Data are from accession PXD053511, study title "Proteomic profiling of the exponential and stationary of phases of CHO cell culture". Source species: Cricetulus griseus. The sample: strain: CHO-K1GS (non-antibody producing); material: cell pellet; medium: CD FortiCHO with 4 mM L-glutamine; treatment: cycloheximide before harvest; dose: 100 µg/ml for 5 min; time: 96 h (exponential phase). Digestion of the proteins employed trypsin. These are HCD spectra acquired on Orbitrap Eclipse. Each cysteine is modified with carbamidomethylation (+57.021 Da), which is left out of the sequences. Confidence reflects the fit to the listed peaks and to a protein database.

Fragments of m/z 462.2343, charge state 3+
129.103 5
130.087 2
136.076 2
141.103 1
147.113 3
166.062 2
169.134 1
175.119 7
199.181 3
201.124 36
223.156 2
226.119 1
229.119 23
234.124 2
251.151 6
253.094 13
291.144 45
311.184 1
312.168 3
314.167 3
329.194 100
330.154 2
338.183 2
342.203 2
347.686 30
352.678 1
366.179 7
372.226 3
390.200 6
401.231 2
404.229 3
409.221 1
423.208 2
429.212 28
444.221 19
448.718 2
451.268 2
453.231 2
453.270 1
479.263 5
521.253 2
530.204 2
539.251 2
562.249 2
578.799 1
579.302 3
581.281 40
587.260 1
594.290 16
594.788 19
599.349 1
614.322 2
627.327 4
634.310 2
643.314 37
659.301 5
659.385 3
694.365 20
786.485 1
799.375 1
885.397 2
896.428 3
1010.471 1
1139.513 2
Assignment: VPFRPEPGDGGEK [confident]
Modified residues: none | Molecular formula: C61H93N17O20 | Calculated monoisotopic mass: 1383.6783 Da | Precursor mass error: +2.0 ppm | Matched intensity: 21% | Residues the ladder does not order: P5-E6, G8-D9, G10-E12
Ions assigned: {"129.103": "y1-H2O", "130.087": "y1-NH3", "147.113": "y1", "169.134": "a2", "330.154": "y7++", "390.200": "y4", "429.212": "y12+++", "521.253": "y10++", "562.249": "y6", "594.788": "y11++", "634.310": "y12-H2O++", "643.314": "y12++", "659.301": "y7", "885.397": "y9"}
Likely also present: DIIHDPGR/2 at m/z 461.74, with y1 175.119, b2 229.119, y3 329.194, b3 342.203, y4 444.221, b4 479.263, y5 581.281, b5 594.290, y6 694.365